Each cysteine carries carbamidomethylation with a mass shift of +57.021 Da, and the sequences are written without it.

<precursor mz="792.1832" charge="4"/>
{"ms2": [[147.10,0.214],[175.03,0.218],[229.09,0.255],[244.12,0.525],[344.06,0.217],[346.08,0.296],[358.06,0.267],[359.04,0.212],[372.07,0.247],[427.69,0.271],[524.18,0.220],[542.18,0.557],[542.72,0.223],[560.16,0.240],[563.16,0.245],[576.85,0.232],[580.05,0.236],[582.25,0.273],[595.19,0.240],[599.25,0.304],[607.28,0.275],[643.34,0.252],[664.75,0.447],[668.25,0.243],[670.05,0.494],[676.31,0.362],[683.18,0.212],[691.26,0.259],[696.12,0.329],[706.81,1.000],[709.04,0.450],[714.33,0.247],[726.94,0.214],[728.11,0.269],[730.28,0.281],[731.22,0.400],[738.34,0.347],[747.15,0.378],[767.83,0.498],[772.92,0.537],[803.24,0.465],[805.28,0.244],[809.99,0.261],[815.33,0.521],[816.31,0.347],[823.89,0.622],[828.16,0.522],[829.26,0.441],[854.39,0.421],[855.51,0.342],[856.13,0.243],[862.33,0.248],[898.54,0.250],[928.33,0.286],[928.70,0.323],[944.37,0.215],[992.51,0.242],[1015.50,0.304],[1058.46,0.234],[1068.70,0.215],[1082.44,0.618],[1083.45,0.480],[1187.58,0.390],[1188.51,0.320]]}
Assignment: RHIQVGYVEVM[Oxidation]APLLVNSQSLTATGQLPK
Chance of being right: 0.99
Modified residues: oxidation on M11; Chemical formula: C140H233N39O42S; Precursor error: +0.7 ppm; Explained intensity: 31%; Bond coverage: 14 of 28; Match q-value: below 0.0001; Protein: Serine--tRNA ligase (serS, Q10YR2); Protein positions: 188-216; Taxon: Trichodesmium erythraeum; Precursor neutral mass: 3164.704 Da; Order not fixed by the main ion series: R1-G6, V8-E9, V10-M11, A12-L14, V16-Q19, G25-L27
Peak annotations:
147.10	y1
244.12	y2
346.08	b6++
427.69	b7++
524.18	y5-H2O
542.18	y5
643.34	y6
664.75	b11++
691.26	b6
714.33	y7
805.28	b14++
815.33	y8
816.31	y8 13C
854.39	b7
862.33	b15++
928.33	y9
1015.50	y10
1082.44	b9
1083.45	b9 13C

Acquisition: The sample originates from Trichodesmium erythraeum IMS101. Sample details: strain: IMS101. enzyme=trypsin. Instrument of acquisition: Orbitrap Fusion. Fragment m/z values are accurate only to about 0.5.